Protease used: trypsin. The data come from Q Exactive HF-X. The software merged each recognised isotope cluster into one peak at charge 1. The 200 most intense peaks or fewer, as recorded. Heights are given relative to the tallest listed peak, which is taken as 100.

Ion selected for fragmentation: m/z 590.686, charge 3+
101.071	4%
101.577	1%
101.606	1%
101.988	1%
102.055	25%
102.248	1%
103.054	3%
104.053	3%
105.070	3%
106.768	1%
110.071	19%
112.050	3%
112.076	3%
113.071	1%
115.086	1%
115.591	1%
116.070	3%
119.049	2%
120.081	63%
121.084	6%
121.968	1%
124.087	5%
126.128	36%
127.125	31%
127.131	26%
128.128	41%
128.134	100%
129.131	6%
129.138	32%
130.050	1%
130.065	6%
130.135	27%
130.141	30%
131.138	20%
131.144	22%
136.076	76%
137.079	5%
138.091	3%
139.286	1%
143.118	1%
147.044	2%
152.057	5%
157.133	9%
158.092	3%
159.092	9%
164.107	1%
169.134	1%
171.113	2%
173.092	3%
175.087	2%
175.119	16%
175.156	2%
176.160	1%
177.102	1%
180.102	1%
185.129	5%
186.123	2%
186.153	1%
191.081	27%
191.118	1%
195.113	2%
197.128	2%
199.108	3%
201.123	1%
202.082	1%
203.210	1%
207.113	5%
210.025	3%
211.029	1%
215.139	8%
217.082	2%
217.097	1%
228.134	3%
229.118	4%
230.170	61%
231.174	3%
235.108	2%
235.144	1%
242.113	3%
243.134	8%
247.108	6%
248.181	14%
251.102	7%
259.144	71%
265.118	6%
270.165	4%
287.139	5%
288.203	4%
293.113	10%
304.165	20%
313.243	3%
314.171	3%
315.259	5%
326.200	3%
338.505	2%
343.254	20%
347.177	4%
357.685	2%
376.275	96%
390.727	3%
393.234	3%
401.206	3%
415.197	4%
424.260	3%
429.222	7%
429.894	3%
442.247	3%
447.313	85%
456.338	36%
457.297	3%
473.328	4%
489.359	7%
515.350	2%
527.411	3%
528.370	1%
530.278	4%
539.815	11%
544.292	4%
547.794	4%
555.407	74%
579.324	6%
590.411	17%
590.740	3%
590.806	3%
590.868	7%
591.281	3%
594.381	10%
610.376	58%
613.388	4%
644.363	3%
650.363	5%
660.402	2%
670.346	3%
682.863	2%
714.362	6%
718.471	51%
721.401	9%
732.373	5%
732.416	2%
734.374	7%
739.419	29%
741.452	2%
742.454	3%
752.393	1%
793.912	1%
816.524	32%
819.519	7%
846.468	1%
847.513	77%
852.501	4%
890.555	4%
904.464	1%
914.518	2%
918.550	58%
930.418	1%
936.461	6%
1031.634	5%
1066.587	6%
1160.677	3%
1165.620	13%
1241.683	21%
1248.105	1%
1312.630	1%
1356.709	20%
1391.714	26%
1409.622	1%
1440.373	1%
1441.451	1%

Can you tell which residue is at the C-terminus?
It is lysine (K).

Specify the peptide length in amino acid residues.
It contains 11 residues.

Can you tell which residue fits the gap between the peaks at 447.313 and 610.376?
With a residue mass of 163.063, tyrosine (Y) matches the gap of 163.063.

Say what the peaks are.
{"376.28": "y1 +K[TMT6plex]", "447.31": "y2 +A", "610.38": "y3 +Y", "739.42": "y4 +E", "852.50": "y5 +L", "343.25": "b1 +[TMT6plex]-L", "456.34": "b2 +L", "555.41": "b3 +V", "718.47": "b4 +Y", "847.51": "b5 +E", "918.55": "b6 +A", "1031.63": "b7 +L", "1160.68": "b8 +E", "315.26": "a1", "527.41": "a3", "819.52": "a5", "890.56": "a6", "157.13": "int AL-CO", "185.13": "int AL", "207.11": "int YA-CO", "215.14": "int LE-CO", "235.11": "int YA", "243.13": "int LE", "265.12": "int YE-CO", "293.11": "int YE", "314.17": "int EAL", "102.06": "immonium E", "136.08": "immonium Y", "230.17": "tag ion", "126.13": "reporter", "127.13": "reporter", "127.13": "reporter", "128.13": "reporter", "128.13": "reporter", "129.13": "reporter", "129.14": "reporter", "130.14": "reporter", "130.14": "reporter", "131.14": "reporter", "131.14": "reporter", "137.08": "immonium Y isotope", "231.17": "tag ion isotope"}

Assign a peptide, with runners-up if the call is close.
[TMT6plex]-LLVYEALEYAK[TMT6plex]
Posterior probability: 0.99

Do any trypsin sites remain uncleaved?
No site was missed.

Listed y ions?
y1, y2, y3, y4 and y5.

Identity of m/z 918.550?
For m/z 918.550, the assignment is b6: the first 6 residues (LLVYEA), charge 1+.

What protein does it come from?
Regulator of microtubule dynamics protein 1 (RMDN1, Q96DB5), residues 141 to 151.